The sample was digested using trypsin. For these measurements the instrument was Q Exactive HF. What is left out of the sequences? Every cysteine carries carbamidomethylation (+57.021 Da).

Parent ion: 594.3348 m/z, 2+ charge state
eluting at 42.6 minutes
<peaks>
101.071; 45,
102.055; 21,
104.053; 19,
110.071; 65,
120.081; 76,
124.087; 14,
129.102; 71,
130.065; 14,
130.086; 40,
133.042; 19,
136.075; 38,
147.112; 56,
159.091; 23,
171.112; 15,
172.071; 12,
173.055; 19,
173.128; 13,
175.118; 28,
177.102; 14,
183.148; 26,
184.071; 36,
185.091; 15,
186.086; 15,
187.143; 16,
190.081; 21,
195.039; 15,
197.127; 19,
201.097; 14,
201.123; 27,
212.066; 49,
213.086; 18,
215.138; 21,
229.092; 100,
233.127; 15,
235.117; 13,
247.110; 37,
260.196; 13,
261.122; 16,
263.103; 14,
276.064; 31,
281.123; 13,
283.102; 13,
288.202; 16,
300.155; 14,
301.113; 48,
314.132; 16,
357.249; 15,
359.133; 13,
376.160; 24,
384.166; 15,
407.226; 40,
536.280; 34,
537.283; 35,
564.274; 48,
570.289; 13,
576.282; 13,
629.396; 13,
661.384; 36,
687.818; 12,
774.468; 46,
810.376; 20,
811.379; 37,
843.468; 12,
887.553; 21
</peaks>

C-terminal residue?
That is lysine (K).

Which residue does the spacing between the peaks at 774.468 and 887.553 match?
Spacing 113.085 -> leucine or isoleucine (L/I), residue mass 113.084.

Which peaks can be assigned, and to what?
101.071 (imm(Q)), 129.102 (y1-H2O), 130.086 (y1-NH3), 147.112 (y1), 173.055 (b2), 260.196 (y2), 283.102 (b3-H2O), 301.113 (b3), 661.384 (y6), 774.468 (y7), 887.553 (y8)

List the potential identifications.
DGQILSVQSIK (prob. 99%)

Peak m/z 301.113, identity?
Ion b3 is the peak at m/z 301.113: the first 3 residues (DGQ), charge 1+.

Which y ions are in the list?
y1, y2, y6, y7 and y8.